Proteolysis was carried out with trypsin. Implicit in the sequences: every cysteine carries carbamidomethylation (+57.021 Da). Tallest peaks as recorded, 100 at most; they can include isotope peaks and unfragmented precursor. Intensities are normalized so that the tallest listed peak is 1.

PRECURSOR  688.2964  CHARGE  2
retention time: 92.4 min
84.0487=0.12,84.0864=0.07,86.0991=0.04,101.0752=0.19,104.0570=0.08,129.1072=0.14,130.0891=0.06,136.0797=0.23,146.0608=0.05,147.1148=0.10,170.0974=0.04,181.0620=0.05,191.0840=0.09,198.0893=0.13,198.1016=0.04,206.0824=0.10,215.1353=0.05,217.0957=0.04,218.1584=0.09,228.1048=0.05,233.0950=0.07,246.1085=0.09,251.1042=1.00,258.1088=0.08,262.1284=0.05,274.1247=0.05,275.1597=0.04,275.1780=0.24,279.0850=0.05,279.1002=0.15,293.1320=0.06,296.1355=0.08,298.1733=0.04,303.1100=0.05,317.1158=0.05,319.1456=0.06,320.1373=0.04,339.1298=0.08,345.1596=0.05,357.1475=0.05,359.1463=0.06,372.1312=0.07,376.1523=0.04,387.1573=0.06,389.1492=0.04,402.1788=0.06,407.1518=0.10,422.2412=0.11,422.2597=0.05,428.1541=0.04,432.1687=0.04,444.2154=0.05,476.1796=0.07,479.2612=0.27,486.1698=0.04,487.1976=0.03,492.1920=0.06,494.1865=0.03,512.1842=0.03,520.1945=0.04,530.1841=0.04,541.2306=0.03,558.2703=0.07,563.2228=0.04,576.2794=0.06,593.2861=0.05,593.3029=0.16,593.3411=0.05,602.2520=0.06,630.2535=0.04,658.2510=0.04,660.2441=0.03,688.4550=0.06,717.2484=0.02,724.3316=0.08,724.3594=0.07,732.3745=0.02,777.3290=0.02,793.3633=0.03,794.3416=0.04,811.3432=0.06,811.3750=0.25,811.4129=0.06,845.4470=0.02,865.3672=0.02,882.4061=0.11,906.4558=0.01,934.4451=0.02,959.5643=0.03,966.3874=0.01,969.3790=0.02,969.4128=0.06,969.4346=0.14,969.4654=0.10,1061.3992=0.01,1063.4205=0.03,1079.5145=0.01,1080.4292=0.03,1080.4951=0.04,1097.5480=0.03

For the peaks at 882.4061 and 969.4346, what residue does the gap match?
A gap of 87.0285 fits serine (S), residue mass 87.0320.

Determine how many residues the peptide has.
Residue count: 13.

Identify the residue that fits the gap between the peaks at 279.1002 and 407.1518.
Gap 128.0516: glutamine (Q), residue mass 128.0586.

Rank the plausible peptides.
DYQSASMNGFGAK 0.99

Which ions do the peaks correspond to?
147.1148: y1; 422.2412: y4; 479.2612: y5; 593.3029: y6; 724.3316: y7; 811.3750: y8; 882.4061: y9; 969.4346: y10; 279.1002: b2; 407.1518: b3; 494.1865: b4; 576.2794: y6-17; 793.3633: y8-18; 794.3416: y8-17; 1079.5145: y11-18; 1080.4951: y11-17; 389.1492: b3-18; 476.1796: b4-18; 251.1042: a2; 246.1085: internal SAS; 303.1100: internal MNG

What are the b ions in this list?
b2, b3 and b4.